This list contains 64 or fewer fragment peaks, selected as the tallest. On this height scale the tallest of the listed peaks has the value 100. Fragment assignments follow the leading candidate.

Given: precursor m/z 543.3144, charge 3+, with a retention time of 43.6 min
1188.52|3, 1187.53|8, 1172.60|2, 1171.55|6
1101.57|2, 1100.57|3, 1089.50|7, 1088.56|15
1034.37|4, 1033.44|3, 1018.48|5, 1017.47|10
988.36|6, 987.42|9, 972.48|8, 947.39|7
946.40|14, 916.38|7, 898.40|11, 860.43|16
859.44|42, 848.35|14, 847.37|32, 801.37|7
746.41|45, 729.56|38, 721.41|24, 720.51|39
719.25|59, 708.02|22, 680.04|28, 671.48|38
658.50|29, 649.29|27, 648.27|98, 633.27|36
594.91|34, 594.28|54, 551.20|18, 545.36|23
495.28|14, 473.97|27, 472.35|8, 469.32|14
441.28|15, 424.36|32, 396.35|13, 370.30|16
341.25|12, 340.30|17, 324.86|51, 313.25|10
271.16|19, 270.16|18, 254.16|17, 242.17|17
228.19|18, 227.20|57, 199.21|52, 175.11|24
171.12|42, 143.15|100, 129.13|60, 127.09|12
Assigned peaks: a2 (143.15), b2 (171.12), y1 (175.11), a3 (242.17), b3 (270.16), b5++ (271.16), y6++ (324.86), y8++ (424.36), b4 (441.28), y9++ (473.97), y5 (551.20), y12++ (594.28), y6 (648.27), y6 iso1 (649.29), y13++ (680.04), y7 (719.25), y14++ (729.56), y8 (847.37), y8 iso1 (848.35), y9 (946.40), y9 iso1 (947.39), y10 (1017.47), y10 iso1 (1018.48), y11 (1088.56), y11 iso1 (1089.50), y12 (1187.53), y12 iso1 (1188.52)
Top candidate: GIVK[Carbamyl]VAAVKAPGFGDR (90%)
Chemical formula: C73H122N22O20
Calculated mass: 1626.9206 Da
Mass error: +0.5 ppm
Matched intensity: 51%
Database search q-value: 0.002
Observed mass: 1626.921 Da
Order not shown by the fragments: G1-I2, G12-D15

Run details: Digestion was done with trypsin. The instrument was Orbitrap Fusion, and the fragmentation method was HCD. Expect fragment mass errors of up to 0.5 m/z.